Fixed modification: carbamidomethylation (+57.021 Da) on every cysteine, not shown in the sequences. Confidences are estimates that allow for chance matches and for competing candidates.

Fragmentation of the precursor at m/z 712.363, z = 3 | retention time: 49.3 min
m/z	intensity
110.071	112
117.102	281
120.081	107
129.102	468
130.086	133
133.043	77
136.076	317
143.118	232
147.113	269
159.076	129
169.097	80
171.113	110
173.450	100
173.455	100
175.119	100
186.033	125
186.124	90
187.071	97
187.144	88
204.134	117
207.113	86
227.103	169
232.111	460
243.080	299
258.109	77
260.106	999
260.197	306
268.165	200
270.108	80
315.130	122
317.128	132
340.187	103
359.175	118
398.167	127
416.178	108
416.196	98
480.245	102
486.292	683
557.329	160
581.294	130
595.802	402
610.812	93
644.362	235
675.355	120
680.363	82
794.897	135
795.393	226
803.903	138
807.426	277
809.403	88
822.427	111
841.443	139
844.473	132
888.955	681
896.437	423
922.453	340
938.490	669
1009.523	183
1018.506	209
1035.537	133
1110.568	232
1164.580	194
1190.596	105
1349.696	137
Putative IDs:
- VCVGIQEGKEIDYSAPELK	0.99
Modified residues: only the fixed ones; Calculated mass: 2134.0616 Da; Explained intensity: 66%; Backbone bonds with an ion: 15 of 18; Measured neutral mass: 2134.067 Da; Order taken from the database: Q6-E7, G8-K9, P16-E17
Annotated peaks:
129.102	y1-H2O
130.086	y1-NH3
133.043	C(cam) immonium
136.076	Y immonium
143.118	GI-CO internal
147.113	y1
159.076	SA internal
169.097	AP internal
171.113	GI internal
186.124	GK internal
227.103	PE internal
232.111	a2
258.109	QE internal
260.106	b2
260.197	y2
317.128	CVG internal
340.187	PEL internal
359.175	b3
416.196	b4
486.292	y4
557.329	y5
644.362	y6
675.355	y12++
794.897	y14-H2O++
795.393	y14-NH3++
803.903	y14++
807.426	y7
888.955	y16++
922.453	y8
938.490	y17++
1018.506	y18++
1035.537	y9
1164.580	y10
1349.696	y12
Likely also present: DAQTLSEVTFEGK/2 at m/z 712.85, with b2 187.071, y2 204.134, b3 315.130, b4 416.178, y4 480.245, y5 581.294, y6 680.363, y7 809.403, y8 896.437, y9 1009.523, y10 1110.568

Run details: The study's record names Sulfurospirillum multivorans and Sulfurospirillum cavolei NBRC 109482. Recorded for this sample: material: cells; extract: crude extract, short SDS gel cleanup. For digestion, trypsin was used. MS instrument: Orbitrap Fusion | fragmentation: HCD.